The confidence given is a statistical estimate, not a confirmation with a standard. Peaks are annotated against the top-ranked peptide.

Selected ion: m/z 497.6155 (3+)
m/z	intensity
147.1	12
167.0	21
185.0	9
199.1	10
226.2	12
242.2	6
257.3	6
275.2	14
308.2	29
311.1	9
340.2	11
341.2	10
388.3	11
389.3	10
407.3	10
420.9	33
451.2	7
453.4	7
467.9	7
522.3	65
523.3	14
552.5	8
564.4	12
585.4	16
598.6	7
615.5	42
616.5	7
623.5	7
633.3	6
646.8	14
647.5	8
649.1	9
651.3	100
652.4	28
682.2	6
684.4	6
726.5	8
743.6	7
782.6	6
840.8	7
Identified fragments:
147.1  y(1)
275.2  y(2)
388.3  y(3)
615.5  y(5)
743.6  y(6)
420.9  y(7) 2+
649.1  y(11) 2+
308.2  b(2)
407.3  b(3)
522.3  b(4)
651.3  b(5)
552.5  b(9) 2+
257.3  y(2)-H2O
726.5  y(6)-NH3
633.3  b(5)-H2O
167.0  a(1)
523.3  b(4) iso1
616.5  y(5) iso1
652.4  b(5) iso1
Ranked matches:
- (cam)-HLVDEPQNLIKK (prob. 55%)
- H(cam)LVDEPQNLIKK (prob. 35%)
The peaks do not settle the modification site.

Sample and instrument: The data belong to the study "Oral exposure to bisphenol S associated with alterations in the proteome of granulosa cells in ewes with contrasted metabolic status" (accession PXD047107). The sample originates from Ovis aries. Digestion of the proteins employed trypsin. Instrument | LTQ Orbitrap Velos. Fragment tolerance: 0.5 m/z.